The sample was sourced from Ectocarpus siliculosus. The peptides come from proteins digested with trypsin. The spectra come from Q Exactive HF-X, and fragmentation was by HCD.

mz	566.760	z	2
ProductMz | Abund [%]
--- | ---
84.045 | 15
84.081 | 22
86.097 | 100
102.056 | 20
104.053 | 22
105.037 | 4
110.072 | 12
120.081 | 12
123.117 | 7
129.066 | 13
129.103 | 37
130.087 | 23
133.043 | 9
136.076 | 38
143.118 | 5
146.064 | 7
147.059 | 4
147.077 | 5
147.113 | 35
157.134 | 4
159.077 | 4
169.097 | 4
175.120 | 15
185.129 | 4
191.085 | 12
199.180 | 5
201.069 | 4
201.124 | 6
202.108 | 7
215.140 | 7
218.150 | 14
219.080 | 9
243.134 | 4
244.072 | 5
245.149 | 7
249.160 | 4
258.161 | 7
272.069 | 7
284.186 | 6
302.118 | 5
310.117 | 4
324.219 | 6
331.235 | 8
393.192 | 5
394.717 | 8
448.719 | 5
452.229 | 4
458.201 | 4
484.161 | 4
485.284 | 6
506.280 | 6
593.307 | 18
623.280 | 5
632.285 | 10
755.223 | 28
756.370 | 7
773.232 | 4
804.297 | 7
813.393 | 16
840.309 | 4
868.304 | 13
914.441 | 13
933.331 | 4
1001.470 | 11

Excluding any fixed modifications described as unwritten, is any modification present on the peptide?
None.

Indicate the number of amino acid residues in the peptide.
A total of 10 residues.

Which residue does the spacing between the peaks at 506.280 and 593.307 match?
The gap comes to 87.027. The residue that fits is serine (S), residue mass 87.032.

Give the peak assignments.
175.120,y1 +R
393.192,y3 +MS
506.280,y4 +I
593.307,y5 +S
756.370,y6 +Y
813.393,y7 +G
914.441,y8 +T
1001.470,y9 +S
219.080,b2 +MS
448.719,y8-H2O++
201.069,b2-H2O
302.118,b3-H2O
191.085,a2
86.097,imm L/I
104.053,imm M
136.076,imm Y

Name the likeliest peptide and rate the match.
MSTGYSIMSR (very strong, 99%)

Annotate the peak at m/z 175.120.
m/z: 175.120 | Ion: y1 | Description: the last residue (R), charge 1+

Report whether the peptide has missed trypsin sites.
Zero missed sites.

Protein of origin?
Proteasome subunit beta (Esi_0347_0034, D7FYM7), residues 68 to 77.